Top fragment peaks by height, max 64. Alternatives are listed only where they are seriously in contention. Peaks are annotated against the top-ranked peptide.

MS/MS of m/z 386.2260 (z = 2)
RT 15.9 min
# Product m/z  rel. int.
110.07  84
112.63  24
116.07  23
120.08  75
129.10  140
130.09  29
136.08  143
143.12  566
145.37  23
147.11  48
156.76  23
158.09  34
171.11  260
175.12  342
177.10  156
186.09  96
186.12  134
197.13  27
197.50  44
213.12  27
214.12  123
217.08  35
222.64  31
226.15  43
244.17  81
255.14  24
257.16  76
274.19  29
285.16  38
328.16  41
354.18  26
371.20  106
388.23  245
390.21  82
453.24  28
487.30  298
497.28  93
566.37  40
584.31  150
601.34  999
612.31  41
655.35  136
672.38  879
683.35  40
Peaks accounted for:
a2 143.12
y1-NH3 158.09
b2 171.11
y1 175.12
internal AN 186.09
internal NV-CO 186.12
internal NV 214.12
a3 257.16
y2 274.19
b3 285.16
internal NVN 328.16
y3-NH3 371.20
y3 388.23
y4 487.30
y5-NH3 584.31
y5 601.34
y6-NH3 655.35
y6 672.38
Top candidate: VANVNVR
Estimated probability: 0.99
PTMs: none
Intensity explained: 76%
Backbone bonds with an ion: 6 of 6
Source protein: Neutrophil elastase (ELANE, P08246)
Position in protein: 72-78
Taxon: Homo sapiens
Peptide ends: one end was not made by the enzyme

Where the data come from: organism=Homo sapiens. Sample details: material: sputum. Enzymatic digestion was performed using trypsin. The mass spectrometer used for acquisition was Q Exactive HF.